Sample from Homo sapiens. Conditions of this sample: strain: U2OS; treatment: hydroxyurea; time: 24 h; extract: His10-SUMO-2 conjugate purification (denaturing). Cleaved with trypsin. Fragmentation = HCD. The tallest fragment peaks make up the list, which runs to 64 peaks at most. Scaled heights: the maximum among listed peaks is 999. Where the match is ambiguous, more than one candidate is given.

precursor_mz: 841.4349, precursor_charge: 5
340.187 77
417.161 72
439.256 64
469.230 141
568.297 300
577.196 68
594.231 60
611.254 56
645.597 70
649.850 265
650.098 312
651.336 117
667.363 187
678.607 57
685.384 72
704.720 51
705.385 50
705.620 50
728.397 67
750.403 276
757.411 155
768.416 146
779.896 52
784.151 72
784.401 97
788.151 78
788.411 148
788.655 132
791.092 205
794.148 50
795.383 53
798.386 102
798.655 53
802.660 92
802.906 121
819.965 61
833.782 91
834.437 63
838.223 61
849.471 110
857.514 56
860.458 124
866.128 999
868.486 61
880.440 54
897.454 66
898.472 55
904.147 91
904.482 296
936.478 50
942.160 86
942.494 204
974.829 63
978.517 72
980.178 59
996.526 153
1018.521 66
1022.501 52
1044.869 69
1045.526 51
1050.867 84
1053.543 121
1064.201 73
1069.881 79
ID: VPEIEVTVEGPNNNNPQTSAVRTPTQTNGSNVPFKPRGR as its M+1 isotope
Match confidence: 70%
Competing matches: VPEIEVTVEGPNNNNPQTSAVRTPTQTN[+0.9840]GSNVPFKPRGR (5%)
Measured neutral mass: 4202.138 Da (M+1 peak)
Peak annotations for the leading candidate:
m/z 340.187: internal PEI
m/z 439.256: b4
m/z 469.230: internal PEIE
m/z 568.297: b5
m/z 667.363: b6
m/z 704.720: y19^3
m/z 728.397: y20^3
m/z 750.403: b7-H2O
m/z 757.411: y21^3
m/z 768.416: b7
m/z 791.092: y22^3
m/z 833.782: y23^3
m/z 849.471: b8-H2O
m/z 857.514: y7
m/z 866.128: y24^3
m/z 904.147: y25^3
m/z 904.482: y25^3 M+1
m/z 942.160: y26^3
m/z 942.494: y26^3 M+1
m/z 978.517: b9-H2O
m/z 980.178: y27^3
m/z 996.526: b9
m/z 1053.543: b10